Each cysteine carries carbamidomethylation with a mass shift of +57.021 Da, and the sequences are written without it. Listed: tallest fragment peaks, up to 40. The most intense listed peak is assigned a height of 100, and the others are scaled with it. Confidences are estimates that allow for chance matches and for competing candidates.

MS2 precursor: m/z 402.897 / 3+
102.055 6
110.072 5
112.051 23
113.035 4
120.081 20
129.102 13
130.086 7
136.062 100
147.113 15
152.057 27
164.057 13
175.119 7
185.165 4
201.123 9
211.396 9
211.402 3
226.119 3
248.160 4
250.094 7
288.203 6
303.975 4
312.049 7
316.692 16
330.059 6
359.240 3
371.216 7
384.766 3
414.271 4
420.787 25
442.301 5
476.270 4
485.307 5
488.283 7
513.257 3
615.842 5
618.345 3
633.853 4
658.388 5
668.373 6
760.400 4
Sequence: KVTLM[+15.9949]EQLTK (confidence 90%)
Modified residues: oxidation on M5; Chemical formula: C52H95N13O17S; Matched intensity: 13%; Cleavages seen: 4 of 9; Source protein: Glucose 1,6-bisphosphate synthase (Pgm2l1, Q8CAA7); Protein positions: 467-476; Species: Mus musculus; Neutral mass: 1205.669 Da; Order not fixed by the main ion series: K1-L4, E6-L8
Ions assigned:
102.055 6 imm. E
110.072 5 unassigned
112.051 23 unassigned
113.035 4 unassigned
120.081 20 unassigned
129.102 13 y1-H2O
130.086 7 y1-NH3
136.062 100 unassigned
147.113 15 y1
152.057 27 unassigned
164.057 13 unassigned
175.119 7 unassigned
185.165 4 unassigned
201.123 9 unassigned
211.396 9 unassigned
211.402 3 unassigned
226.119 3 unassigned
248.160 4 y2
250.094 7 unassigned
288.203 6 unassigned
303.975 4 unassigned
312.049 7 unassigned
316.692 16 unassigned
330.059 6 unassigned
359.240 3 unassigned
371.216 7 unassigned
384.766 3 unassigned
414.271 4 unassigned
420.787 25 unassigned
442.301 5 b4
476.270 4 unassigned
485.307 5 unassigned
488.283 7 unassigned
513.257 3 unassigned
615.842 5 unassigned
618.345 3 y5
633.853 4 unassigned
658.388 5 unassigned
668.373 6 unassigned
760.400 4 unassigned

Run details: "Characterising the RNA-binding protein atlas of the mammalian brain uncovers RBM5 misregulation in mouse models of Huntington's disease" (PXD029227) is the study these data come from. In terms of species, the sample is from Mus musculus. Proteins were digested with trypsin. Precursors were fragmented using HCD.